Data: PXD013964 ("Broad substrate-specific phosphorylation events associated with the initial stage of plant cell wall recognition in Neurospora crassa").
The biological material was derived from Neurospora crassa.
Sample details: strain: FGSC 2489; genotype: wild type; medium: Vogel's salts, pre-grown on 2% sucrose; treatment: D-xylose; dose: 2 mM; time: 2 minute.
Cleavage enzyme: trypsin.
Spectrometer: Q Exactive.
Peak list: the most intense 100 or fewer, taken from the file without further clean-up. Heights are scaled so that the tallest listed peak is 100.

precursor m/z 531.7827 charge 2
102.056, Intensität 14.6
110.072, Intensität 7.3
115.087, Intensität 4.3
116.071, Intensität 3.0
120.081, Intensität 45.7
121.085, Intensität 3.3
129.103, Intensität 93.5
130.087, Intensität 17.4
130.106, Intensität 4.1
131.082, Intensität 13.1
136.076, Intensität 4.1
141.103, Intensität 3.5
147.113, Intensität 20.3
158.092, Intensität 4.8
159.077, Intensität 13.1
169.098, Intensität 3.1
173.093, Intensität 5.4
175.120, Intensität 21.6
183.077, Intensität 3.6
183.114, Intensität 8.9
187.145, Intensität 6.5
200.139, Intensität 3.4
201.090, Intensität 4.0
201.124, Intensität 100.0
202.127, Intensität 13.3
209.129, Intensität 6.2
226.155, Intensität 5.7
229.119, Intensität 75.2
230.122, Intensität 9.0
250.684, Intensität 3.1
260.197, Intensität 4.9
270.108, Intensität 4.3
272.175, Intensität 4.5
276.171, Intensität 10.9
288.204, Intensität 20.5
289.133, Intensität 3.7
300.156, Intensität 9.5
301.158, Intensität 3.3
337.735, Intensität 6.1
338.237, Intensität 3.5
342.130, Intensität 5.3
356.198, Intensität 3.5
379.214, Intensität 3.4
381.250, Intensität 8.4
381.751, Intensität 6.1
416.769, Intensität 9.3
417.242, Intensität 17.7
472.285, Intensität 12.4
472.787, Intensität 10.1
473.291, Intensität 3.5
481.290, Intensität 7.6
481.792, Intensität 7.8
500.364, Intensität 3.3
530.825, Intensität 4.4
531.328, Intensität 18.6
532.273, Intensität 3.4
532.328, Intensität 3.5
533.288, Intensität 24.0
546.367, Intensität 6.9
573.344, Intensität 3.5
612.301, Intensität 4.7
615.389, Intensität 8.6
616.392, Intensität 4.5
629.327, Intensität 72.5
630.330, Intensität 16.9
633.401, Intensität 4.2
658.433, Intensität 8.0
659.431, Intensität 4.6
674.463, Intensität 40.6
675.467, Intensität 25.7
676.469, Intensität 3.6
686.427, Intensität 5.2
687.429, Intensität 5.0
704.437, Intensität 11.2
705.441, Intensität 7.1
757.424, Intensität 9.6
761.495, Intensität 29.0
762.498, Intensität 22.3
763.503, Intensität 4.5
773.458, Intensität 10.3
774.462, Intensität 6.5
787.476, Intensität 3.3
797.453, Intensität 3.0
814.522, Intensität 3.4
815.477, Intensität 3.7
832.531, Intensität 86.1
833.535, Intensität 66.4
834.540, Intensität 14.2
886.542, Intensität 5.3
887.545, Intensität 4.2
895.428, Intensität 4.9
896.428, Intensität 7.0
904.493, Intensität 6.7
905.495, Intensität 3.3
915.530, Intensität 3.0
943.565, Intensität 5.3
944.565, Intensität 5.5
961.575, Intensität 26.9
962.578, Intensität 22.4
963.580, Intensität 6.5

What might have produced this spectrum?
SAFKPDELR (99%)

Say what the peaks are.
[(629.327, "y5"), (120.081, "immonium F"), (175.120, "y1"), (288.204, "y2"), (630.330, "y5 13C"), (102.056, "immonium E"), (159.077, "b2"), (131.082, "a2"), (757.424, "y6"), (904.493, "y7"), (342.130, "PDE internal"), (158.092, "y1-NH3"), (612.301, "y5-NH3"), (379.214, "y6++"), (905.495, "y7 13C"), (121.085, "immonium F 13C")]

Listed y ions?
y1, y2, y5, y6 and y7.

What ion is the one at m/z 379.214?
You are looking at y6++ at m/z 379.214, which corresponds to the last 6 residues (KPDELR), charge 2+.

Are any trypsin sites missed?
Count: 0.

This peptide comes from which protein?
Importin subunit alpha (NCU01249, Q1K6K3), residues 18 to 26.